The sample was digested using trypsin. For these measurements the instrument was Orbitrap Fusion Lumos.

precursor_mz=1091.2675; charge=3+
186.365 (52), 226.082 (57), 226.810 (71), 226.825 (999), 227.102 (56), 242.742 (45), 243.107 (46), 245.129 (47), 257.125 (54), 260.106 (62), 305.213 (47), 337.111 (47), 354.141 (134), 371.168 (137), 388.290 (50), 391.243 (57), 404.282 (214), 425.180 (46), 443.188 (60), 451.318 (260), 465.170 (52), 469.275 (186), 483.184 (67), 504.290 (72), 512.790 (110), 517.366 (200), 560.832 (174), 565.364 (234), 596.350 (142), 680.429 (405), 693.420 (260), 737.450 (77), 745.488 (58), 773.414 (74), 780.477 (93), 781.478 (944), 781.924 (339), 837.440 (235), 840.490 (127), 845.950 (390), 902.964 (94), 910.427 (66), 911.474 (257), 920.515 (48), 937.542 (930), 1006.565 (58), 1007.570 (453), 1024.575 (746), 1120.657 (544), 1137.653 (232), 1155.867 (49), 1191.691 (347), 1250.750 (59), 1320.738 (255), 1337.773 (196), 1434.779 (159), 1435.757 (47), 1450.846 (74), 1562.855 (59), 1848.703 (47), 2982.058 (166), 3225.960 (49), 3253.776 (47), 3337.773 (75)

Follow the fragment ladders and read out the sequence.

Precursor (3+) at m/z 1091.2675: neutral mass 3270.781 Da.

y ions in order from the C-terminus, measured from water plus a proton (19.018):
y1 451.318: +432.300 = K(+304.21)
y2 565.364: +114.046 = N
y3 693.420: +128.056 = Q
y4 840.490: +147.070 = F
y5 937.542: +97.052 = P
y6 1024.575: +87.033 = S
y7 1137.653: +113.078 = L/I
y8 1250.750: +113.097 = L/I
y9 1337.773: +87.023 = S
y10 1450.846: +113.073 = L/I
Beyond the last y ion, up to the whole peptide (MH+): 1820.94 = residues not identified by this step

The b-ion series, read from the N-terminus, with a start of 1.007 (one proton):
b1 404.282: +403.275 = V with the terminal +304.21
b2 517.366: +113.084 = L/I
b3 680.429: +163.063 = Y
b4 781.478: +101.049 = T
b6 1007.570: +226.092 = a gap (could be E + P, in either order)
b7 1120.657: +113.087 = L/I
b8 1191.691: +71.034 = A
b9 1320.738: +129.047 = E
b10 1434.779: +114.041 = N

Joining the ladders at b 1434.779 and y 1450.846: 387.17 = residues not identified by this step

Result: (tmtpro)-VLYT[226.092 Da]LAEN[387.17 Da]LSLLSPFQNK(tmtpro), incomplete where a mass is shown. L is written for L/I.

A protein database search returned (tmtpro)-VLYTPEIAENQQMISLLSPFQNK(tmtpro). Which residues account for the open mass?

PE accounts for the 226.092 gap (calc. 226.095).
QQM accounts for the 387.17 gap (calc. 387.158).
Calculated mass 3270.782 Da; observed 3270.781 Da.

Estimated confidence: 99%
Assignments:
- internal-PE, 227.102
- internal-NQ, 243.107
- internal-MI, 245.129
- internal-QQ, 257.125
- internal-QM, 260.106
- intact tag, 305.213
- internal-NQQ, 371.168
- b(1), 404.282
- internal-AENQ, 443.188
- y(1), 451.318
- y(5)(2+), 469.275
- y(6)(2+), 512.790
- b(2), 517.366
- y(2), 565.364
- b(3), 680.429
- y(3), 693.420
- b(4), 781.478
- y(4), 840.490
- y(5)-17, 920.515
- y(5), 937.542
- y(6)-18, 1006.565
- b(6), 1007.570
- y(6), 1024.575
- b(7), 1120.657
- y(7), 1137.653
- b(8), 1191.691
- y(8), 1250.750
- b(9), 1320.738
- y(9), 1337.773
- b(10), 1434.779
- y(10), 1450.846